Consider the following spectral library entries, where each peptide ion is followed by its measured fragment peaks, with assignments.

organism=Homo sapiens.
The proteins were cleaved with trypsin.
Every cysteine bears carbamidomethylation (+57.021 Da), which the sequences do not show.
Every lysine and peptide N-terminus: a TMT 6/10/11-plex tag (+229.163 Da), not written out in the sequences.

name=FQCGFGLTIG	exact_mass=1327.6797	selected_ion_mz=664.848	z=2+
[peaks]
(120.081 : 46) F immonium; (125.060 : 10); (133.086 : 69); (138.055 : 9); (141.055 : 25); (143.070 : 11); (143.118 : 11); (144.065 : 28)
(147.102 : 7); (149.023 : 9); (155.070 : 100); (159.065 : 12); (173.081 : 23); (173.417 : 22); (177.112 : 20); (186.076 : 8)
(187.144 : 44); (189.123 : 8) y2+; (199.096 : 11); (199.133 : 11); (204.087 : 19); (215.139 : 27); (230.170 : 12) tag ion; (254.150 : 37)
(259.094 : 33); (272.160 : 8) y3-H2O+; (276.097 : 7); (295.188 : 8); (305.099 : 36); (305.136 : 28); (309.167 : 6); (316.174 : 30)
(332.732 : 7); (332.763 : 7); (369.188 : 9); (393.297 : 20); (413.266 : 28); (505.297 : 26) b2+; (520.234 : 6); (570.677 : 7)
(587.778 : 8); (597.328 : 7); (604.830 : 8); (639.833 : 8); (645.004 : 9); (650.296 : 6); (658.800 : 8); (668.418 : 10)
(722.348 : 63) b4+; (760.127 : 33); (760.458 : 10); (815.486 : 6); (816.630 : 7); (841.422 : 11) a5+; (869.418 : 47) b5+; (924.393 : 8)
(926.439 : 58) b6+; (1020.025 : 7); (1122.559 : 19) b8-H2O+; (1125.543 : 6); (1140.569 : 9) b8+; (1159.823 : 7); (1307.568 : 8); (1316.326 : 8)
END
Posterior probability: 99%